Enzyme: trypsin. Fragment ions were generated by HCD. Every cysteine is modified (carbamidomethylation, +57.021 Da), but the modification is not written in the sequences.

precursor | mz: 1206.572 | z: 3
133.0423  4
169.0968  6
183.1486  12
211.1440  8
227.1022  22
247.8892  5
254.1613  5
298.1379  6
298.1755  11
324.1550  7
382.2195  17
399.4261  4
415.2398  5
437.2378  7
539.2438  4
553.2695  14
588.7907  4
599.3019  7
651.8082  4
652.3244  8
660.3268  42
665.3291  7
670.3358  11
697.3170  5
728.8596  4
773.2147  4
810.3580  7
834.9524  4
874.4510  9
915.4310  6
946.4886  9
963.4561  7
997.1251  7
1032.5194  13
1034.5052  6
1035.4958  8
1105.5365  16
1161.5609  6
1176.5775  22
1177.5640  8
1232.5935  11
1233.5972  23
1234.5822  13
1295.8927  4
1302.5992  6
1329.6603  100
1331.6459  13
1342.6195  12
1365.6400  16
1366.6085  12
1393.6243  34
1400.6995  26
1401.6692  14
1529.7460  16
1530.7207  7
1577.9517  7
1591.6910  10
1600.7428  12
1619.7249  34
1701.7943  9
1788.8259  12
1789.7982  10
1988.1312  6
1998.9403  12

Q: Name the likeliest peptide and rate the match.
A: RPGAPGGPGSEAAAGCPEPLSTAEAPAESATLPAWMR [99%]

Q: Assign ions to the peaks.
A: 133.0423 = imm. C(cam), 169.0968 = internal AP, 183.1486 = internal PL-CO, 211.1440 = internal PL, 227.1022 = internal PE, 254.1613 = b2, 298.1379 = internal EAP, 298.1755 = internal PLS, 324.1550 = internal PEP, 382.2195 = b4, 437.2378 = internal PEPL, 553.2695 = b13²⁺, 588.7907 = b14²⁺, 599.3019 = internal PLSTAE, 660.3268 = y5, 665.3291 = y12²⁺, 697.3170 = b16²⁺, 810.3580 = b18²⁺, 874.4510 = y7, 915.4310 = b20²⁺, 963.4561 = b11, 1032.5194 = y9, 1034.5052 = b12, 1105.5365 = b13, 1161.5609 = y10, 1176.5775 = b14, 1232.5935 = y11, 1233.5972 = b15, 1329.6603 = y12, 1393.6243 = b16, 1400.6995 = y13, 1529.7460 = y14, 1619.7249 = b18, 1701.7943 = y16, 1788.8259 = y17